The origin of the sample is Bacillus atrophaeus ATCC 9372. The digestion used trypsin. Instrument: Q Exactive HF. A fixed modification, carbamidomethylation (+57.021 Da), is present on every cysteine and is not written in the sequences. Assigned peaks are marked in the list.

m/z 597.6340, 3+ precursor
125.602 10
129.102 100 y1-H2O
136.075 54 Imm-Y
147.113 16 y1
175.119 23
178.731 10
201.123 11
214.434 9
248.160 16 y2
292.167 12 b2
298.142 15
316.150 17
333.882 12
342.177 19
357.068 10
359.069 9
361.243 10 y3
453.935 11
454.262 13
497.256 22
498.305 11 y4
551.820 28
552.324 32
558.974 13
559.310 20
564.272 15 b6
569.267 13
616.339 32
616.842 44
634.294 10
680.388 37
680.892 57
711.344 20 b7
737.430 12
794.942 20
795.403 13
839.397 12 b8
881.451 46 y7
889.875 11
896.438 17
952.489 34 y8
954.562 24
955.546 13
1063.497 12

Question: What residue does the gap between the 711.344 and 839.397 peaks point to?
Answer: The step is 128.053; glutamine (Q) has residue mass 128.059 and matches it.

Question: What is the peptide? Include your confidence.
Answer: YKGASGFQAGYYHLTK
Est. probability: 99%